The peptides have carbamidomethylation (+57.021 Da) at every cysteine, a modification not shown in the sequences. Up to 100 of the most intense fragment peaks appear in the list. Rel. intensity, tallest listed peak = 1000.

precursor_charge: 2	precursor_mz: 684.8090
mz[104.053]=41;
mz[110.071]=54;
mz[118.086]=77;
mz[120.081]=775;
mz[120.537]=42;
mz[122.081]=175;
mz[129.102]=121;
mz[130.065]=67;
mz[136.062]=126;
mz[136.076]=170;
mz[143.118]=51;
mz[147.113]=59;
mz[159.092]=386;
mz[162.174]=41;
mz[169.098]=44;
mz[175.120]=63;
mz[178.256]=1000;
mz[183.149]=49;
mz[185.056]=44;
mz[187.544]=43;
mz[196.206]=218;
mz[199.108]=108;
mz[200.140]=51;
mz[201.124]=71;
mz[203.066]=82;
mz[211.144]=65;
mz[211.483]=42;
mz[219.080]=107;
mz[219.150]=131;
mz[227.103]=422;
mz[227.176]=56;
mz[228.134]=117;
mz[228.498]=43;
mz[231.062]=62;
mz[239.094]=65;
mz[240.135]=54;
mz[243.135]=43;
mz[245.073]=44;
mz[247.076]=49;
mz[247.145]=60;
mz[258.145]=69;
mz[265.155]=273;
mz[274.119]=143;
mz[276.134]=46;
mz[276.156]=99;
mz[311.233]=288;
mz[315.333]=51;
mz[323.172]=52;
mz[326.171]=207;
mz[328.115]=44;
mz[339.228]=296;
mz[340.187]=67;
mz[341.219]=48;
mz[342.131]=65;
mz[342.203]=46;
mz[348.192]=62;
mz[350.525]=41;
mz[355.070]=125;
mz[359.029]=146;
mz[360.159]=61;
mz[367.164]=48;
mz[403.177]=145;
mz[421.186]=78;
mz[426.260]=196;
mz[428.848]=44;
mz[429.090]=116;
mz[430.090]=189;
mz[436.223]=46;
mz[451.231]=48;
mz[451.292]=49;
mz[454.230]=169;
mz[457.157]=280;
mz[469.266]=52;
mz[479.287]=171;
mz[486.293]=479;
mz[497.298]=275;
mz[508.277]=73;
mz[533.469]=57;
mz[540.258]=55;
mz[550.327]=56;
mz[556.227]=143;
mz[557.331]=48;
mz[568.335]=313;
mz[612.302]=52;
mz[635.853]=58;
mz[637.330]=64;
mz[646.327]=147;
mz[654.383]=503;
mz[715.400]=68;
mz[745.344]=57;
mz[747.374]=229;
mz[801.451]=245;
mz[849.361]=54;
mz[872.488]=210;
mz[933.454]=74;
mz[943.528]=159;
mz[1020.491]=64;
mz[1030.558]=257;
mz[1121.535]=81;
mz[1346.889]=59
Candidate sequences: {"DDPEVQFSWFV": "strong"}
Modified residues: none
Formula: C65H85N13O20
Matched intensity: 18%
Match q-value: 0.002
Observed mass: 1367.603 Da
Specificity: one end was not made by the enzyme
Fragment ions:
y1: 118.086
immonium F: 120.081
immonium W: 159.092
a2: 203.066
b2: 231.062
y2-H2O: 247.145
y2: 265.155
b3: 328.115
y3: 451.231
b4: 457.157
b5: 556.227
y9-NH3: 1121.535

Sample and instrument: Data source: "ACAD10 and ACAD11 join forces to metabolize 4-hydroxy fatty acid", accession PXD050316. Material from Homo sapiens was analysed. The study examines how ACAD10 and ACAD11 metabolize 4-hydroxy fatty acids and how ACAD10 is internally cleaved during maturation. This dataset contains proteomic analysis of HA-tagged ACAD10 pulled down from HepG2 cells, used to map the internal cleavage site of ACAD10 by searching with trypsin or GluC (semi-specific) digestion settings. The sample: material: cell lysate affinity pull-down; extract: anti-HA pull-down. Protease: trypsin. Fragment spectra were generated by HCD and measured on Orbitrap Fusion Lumos.